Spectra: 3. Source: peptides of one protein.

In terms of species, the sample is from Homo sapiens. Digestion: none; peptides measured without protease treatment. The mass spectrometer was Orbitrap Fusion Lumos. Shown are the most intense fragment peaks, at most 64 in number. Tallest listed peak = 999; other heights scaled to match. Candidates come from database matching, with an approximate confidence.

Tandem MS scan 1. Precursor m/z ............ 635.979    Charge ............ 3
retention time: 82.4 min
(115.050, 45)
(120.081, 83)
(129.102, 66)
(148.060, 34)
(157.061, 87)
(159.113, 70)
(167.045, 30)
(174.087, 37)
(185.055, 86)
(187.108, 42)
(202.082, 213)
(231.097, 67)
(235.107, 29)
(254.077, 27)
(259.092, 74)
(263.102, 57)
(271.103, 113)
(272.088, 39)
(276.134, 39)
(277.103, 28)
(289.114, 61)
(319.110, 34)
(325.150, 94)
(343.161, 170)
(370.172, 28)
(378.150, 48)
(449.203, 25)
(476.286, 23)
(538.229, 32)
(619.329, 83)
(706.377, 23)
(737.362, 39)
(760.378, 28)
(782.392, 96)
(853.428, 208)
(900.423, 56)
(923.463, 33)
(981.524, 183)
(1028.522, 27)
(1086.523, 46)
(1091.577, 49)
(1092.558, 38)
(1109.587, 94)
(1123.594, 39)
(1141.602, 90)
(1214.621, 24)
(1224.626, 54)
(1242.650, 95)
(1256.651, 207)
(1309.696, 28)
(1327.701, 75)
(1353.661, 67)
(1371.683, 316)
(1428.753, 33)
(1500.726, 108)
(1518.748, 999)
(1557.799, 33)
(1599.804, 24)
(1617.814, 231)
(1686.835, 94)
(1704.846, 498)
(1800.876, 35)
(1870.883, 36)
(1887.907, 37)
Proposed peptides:
  SNSVFDFQKAYKLTEE: very high
Fragment annotation: 148.060 = y1, 277.103 = y2, 378.150 = y3, 619.329 = y5, 782.392 = y6, 853.428 = y7, 981.524 = y8, 1109.587 = y9, 1256.651 = y10, 1371.683 = y11, 1518.748 = y12, 1617.814 = y13, 1704.846 = y14, 202.082 = b2, 289.114 = b3, 259.092 = y2-H2O, 1091.577 = y9-H2O, 1092.558 = y9-NH3, 1353.661 = y11-H2O, 1500.726 = y12-H2O, 1599.804 = y13-H2O, 1686.835 = y14-H2O, 1800.876 = y15-H2O, 185.055 = b2-NH3, 271.103 = b3-H2O, 272.088 = b3-NH3, 370.172 = b4-H2O, 174.087 = a2, 159.113 = int. SV-CO, 187.108 = int. SV, 231.097 = int. TE, 235.107 = int. AY, 263.102 = int. FD, 276.134 = int. FQ, 449.203 = int. SVFD, 476.286 = int. AYKL, 538.229 = int. FDFQ, 120.081 = Imm-F

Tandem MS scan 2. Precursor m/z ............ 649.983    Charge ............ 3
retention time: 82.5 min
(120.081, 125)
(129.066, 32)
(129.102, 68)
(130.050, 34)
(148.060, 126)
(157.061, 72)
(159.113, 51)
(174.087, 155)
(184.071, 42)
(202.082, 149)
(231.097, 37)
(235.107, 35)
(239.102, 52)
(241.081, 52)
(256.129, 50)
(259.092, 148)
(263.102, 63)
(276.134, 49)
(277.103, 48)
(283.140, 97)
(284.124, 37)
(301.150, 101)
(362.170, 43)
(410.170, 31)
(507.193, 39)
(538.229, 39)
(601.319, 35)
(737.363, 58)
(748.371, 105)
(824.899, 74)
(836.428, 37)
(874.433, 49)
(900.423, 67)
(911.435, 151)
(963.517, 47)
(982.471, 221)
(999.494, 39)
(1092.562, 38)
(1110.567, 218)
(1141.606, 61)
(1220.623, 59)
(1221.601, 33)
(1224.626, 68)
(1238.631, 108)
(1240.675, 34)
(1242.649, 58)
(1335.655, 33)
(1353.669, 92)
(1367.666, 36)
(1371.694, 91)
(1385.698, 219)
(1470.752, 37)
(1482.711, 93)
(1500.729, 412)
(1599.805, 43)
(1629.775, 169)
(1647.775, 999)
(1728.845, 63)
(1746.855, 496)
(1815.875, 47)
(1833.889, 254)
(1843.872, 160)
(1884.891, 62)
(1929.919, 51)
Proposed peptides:
  NSVFDFQKAYKLTEEE: very high
Fragment annotation: 148.060 = y1, 277.103 = y2, 507.193 = y4, 748.371 = y6, 911.435 = y7, 982.471 = y8, 1110.567 = y9, 1238.631 = y10, 1385.698 = y11, 1500.729 = y12, 1647.775 = y13, 1746.855 = y14, 1833.889 = y15, 202.082 = b2, 301.150 = b3, 836.428 = b14²⁺, 130.050 = y1-H2O, 259.092 = y2-H2O, 1092.562 = y9-H2O, 1220.623 = y10-H2O, 1221.601 = y10-NH3, 1482.711 = y12-H2O, 1629.775 = y13-H2O, 1728.845 = y14-H2O, 1815.875 = y15-H2O, 184.071 = b2-H2O, 283.140 = b3-H2O, 284.124 = b3-NH3, 174.087 = a2, 231.097 = int. TE, 235.107 = int. AY, 263.102 = int. FD, 276.134 = int. FQ, 362.170 = int. VFD, 410.170 = int. FDF, 538.229 = int. FDFQ, 120.081 = Imm-F

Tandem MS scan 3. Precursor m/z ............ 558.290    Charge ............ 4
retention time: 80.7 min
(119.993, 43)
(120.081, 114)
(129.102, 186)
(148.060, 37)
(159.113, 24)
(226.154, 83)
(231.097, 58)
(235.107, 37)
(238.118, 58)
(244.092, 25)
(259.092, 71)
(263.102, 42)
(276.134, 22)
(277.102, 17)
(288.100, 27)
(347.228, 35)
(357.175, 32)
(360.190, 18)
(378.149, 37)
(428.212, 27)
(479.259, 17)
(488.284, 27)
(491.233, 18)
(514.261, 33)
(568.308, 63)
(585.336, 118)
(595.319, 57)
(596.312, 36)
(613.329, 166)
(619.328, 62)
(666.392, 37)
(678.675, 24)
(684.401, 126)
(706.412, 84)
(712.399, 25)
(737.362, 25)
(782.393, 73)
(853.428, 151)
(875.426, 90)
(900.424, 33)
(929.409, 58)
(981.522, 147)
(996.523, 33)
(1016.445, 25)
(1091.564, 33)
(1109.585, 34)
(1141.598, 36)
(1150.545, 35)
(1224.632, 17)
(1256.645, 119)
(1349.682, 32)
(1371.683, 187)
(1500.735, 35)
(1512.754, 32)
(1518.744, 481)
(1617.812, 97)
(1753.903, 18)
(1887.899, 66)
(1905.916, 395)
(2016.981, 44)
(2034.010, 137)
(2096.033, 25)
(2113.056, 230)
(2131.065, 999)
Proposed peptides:
  VPKSNSVFDFQKAYKLTEE: very high
Fragment annotation: 148.060 = y1, 277.102 = y2, 378.149 = y3, 491.233 = y4, 619.328 = y5, 782.393 = y6, 853.428 = y7, 981.522 = y8, 1109.585 = y9, 1256.645 = y10, 1371.683 = y11, 1518.744 = y12, 1617.812 = y13, 1905.916 = y16, 2034.010 = y17, 678.675 = y17³⁺, 2131.065 = y18, 613.329 = b6, 712.399 = b7, 259.092 = y2-H2O, 1091.564 = y9-H2O, 1500.735 = y12-H2O, 1887.899 = y16-H2O, 2016.981 = y17-NH3, 2113.056 = y18-H2O, 595.319 = b6-H2O, 585.336 = a6, 684.401 = a7, 226.154 = int. PK, 231.097 = int. TE, 235.107 = int. AY, 263.102 = int. FD, 276.134 = int. FQ, 514.261 = int. PKSNS, 120.081 = Imm-F

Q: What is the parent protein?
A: Deoxyribonuclease gamma (DNASE1L3, Q13609).

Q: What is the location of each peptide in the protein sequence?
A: VPKSNSVFDFQKAYKLTEE (248-266), SNSVFDFQKAYKLTEE (251-266), NSVFDFQKAYKLTEEE (252-267).

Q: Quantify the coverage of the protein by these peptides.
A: 7% (20 of 305 residues).